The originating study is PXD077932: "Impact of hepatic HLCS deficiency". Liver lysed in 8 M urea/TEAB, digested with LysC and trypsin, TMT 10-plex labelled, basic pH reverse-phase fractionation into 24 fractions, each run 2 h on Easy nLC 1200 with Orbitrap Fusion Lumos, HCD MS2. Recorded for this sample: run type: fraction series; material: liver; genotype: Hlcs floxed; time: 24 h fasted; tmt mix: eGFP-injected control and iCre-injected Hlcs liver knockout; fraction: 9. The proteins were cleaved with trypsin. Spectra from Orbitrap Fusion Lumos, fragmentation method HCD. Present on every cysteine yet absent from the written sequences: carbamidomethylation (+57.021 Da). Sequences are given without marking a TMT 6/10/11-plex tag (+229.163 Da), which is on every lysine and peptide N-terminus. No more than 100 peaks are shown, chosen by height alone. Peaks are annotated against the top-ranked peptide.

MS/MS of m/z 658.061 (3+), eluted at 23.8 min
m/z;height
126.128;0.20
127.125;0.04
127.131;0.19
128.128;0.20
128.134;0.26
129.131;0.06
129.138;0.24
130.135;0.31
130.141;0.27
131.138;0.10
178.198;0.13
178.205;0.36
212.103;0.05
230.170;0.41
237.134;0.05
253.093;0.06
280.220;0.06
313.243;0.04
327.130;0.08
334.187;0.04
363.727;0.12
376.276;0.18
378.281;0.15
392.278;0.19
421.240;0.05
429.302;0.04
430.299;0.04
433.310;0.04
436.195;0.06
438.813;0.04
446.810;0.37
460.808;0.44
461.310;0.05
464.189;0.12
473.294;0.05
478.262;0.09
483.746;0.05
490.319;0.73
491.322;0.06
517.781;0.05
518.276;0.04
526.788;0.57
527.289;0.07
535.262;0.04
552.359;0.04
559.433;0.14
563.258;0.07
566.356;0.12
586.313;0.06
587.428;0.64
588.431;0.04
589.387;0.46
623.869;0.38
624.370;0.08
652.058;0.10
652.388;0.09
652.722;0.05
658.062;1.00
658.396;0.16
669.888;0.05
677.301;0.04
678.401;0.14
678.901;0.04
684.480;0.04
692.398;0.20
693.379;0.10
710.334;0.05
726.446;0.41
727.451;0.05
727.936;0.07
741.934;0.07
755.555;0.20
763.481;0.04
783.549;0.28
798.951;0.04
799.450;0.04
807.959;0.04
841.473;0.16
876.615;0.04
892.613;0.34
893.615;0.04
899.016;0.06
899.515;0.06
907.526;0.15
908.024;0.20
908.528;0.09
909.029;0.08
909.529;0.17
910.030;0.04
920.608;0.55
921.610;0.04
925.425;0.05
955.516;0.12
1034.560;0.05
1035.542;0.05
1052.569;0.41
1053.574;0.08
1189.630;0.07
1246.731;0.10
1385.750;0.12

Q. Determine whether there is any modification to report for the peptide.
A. No.

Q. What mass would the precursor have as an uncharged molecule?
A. 1971.161 Da, calculated as (m/z − 1.00728) × 3.

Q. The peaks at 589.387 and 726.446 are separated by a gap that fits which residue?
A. The spacing comes out at 137.059. That corresponds to histidine (H), residue mass 137.059.

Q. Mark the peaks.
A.
376.276 y1 +K
490.319 y2 +N
589.387 y3 +V
726.446 y4 +H
363.727 y4++
841.473 y5 +D
421.240 y5++
955.516 y6 +N
478.262 y6++
1052.569 y7 +P
526.788 y7++
1189.630 y8 +H
1385.750 y10 +PV
693.379 y10++
587.428 b1 +K
684.480 b2 +P
783.549 b3 +V
392.278 b3++
920.608 b4 +H
460.808 b4++
566.356 b6++ +PN
1246.731 b7 +D
623.869 b7++
692.398 b8++ +H
741.934 b9++ +V
798.951 b10++ +N
473.294 y2-NH3
1034.560 y7-H2O
1035.542 y7-NH3
517.781 y7-H2O++
518.276 y7-NH3++
586.313 y8-H2O++
559.433 a1
755.555 a3
892.613 a4
652.058 p-H2O+++
658.062 p+++
212.103 internal-PN
237.134 internal-VH
253.093 internal-DH
327.130 internal-PND
334.187 internal-PVH
464.189 internal-HPND
563.258 internal-PNDHV
677.301 internal-PNDHVN
230.170 cleaved tag
126.128 reporter ion
127.125 reporter ion
127.131 reporter ion
128.128 reporter ion
128.134 reporter ion
129.131 reporter ion
129.138 reporter ion
130.135 reporter ion
130.141 reporter ion
131.138 reporter ion
461.310 b4++ iso1
491.322 y2 iso1
527.289 y7++ iso1
588.431 b1 iso1
624.370 b7++ iso1
652.388 p-H2O+++ iso1
652.722 p-H2O+++ iso2
658.396 p+++ iso1
727.451 y4 iso1
799.450 b10++ iso1
893.615 a4 iso1
921.610 b4 iso1
1053.574 y7 iso1

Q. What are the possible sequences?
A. KPVHPNDHVNK
Conf.: 99%
Alternative assignments: n/a

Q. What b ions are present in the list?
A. b1, b2, b3, b4, b6, b7, b8, b9 and b10.

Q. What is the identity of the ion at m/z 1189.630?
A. It is y8 at m/z 1189.630: the last 8 residues (HPNDHVNK), charge 1+.

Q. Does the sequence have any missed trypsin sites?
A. None present.

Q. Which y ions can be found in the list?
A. y1, y2, y3, y4, y5, y6, y7, y8 and y10.